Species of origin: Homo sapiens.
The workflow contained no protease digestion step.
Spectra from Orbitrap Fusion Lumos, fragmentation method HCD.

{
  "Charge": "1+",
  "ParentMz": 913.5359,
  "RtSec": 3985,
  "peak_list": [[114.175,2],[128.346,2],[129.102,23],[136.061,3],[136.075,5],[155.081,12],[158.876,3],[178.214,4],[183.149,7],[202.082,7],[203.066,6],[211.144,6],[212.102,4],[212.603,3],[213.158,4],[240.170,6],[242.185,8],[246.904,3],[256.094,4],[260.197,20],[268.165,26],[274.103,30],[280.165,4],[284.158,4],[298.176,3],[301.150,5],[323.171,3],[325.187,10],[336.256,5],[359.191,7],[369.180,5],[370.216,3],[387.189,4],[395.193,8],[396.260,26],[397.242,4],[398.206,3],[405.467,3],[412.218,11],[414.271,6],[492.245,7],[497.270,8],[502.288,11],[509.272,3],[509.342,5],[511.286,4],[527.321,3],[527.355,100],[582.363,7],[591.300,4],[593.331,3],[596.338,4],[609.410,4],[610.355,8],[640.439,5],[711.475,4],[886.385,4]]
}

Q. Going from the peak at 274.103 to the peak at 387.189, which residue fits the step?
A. Measured gap 113.086 versus residue mass 113.084: a match to leucine or isoleucine (L/I).

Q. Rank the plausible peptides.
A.
1. SDAIPGLKI	confident, 99%

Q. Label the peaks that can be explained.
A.
- y5, 527.355
- b3, 274.103
- internal PGLK, 396.260
- internal IPG, 268.165
- y2, 260.197
- y2-H2O, 242.185
- a4, 359.191
- b2, 203.066
- b4-H2O, 369.180
- y6, 640.439
- b4, 387.189
- y7, 711.475